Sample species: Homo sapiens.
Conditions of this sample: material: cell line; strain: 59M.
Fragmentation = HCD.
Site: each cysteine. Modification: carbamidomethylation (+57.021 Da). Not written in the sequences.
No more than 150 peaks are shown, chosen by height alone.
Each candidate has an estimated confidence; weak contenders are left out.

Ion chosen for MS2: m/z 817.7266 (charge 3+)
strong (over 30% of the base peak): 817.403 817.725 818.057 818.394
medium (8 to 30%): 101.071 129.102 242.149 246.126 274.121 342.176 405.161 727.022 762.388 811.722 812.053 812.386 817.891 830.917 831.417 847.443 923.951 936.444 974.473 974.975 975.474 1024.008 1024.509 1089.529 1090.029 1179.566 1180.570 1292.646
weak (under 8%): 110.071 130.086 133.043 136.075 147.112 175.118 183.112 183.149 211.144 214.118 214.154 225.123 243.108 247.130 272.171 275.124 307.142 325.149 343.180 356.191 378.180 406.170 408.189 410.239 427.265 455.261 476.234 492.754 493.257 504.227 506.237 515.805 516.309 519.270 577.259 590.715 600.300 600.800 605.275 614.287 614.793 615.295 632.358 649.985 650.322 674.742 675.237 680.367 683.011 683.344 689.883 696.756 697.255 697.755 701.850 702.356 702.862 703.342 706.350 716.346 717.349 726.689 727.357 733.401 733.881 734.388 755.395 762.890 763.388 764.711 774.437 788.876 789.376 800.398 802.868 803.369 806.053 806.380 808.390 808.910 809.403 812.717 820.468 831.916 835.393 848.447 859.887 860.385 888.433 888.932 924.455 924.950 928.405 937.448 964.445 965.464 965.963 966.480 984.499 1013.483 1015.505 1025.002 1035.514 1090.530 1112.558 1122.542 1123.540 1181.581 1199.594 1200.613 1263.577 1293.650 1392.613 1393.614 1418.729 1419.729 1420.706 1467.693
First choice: CLMVTADHGPAVSGAHNTIICAR
Certainty: very high
Competing matches: n/a
Modifications: only the fixed ones; Calculated monoisotopic mass: 2450.1617 Da; Mass error: -1.5 ppm; Bonds covered: 17 of 22; Source protein: ATP-citrate synthase (ACLY, P53396); Protein positions: 893-915; Observed mass: 2450.158 Da; Residues the ladder does not order: C1-L2, P10-A11, G14-A15, I20-A22
Matched peaks:
110.071	immonium H
133.043	a1
175.118	y1
246.126	a2
247.130	a2 M+1
274.121	b2
275.124	b2 M+1
405.161	b3
476.234	a4
492.754	y8++
493.257	y8++ M+1
504.227	b4
519.270	y4
577.259	b11++
600.300	y11++
600.800	y11++ M+1
605.275	b5
632.358	y5
683.011	y20+++
683.344	y20+++ M+1
726.689	y21+++
727.022	y21+++ M+1
727.357	y21+++ M+2
733.401	y6
733.881	y14++
734.388	y14++ M+1
762.388	y15++
762.890	y15++ M+1
763.388	y15++ M+2
802.868	b16++
803.369	b16++ M+1
811.722	p-H2O+++
812.053	p-NH3+++
812.386	p-NH3+++ M+1
812.717	p-NH3+++ M+2
817.725	p+++
818.057	p+++ M+1
818.394	p+++ M+2
830.917	y16++
831.417	y16++ M+1
831.916	y16++ M+2
847.443	y7
848.447	y7 M+1
859.887	b17++
860.385	b17++ M+1
888.433	y17++
888.932	y17++ M+1
923.951	y18++
924.455	y18++ M+1
924.950	y18++ M+2
928.405	b8
965.464	y19-H2O++
965.963	y19-H2O++ M+1
974.473	y19++
974.975	y19++ M+1
975.474	y19++ M+2
984.499	y8
1024.008	y20++
1024.509	y20++ M+1
1025.002	y20++ M+2
1089.529	y21++
1090.029	y21++ M+1
1090.530	y21++ M+2
1112.558	y10
1199.594	y11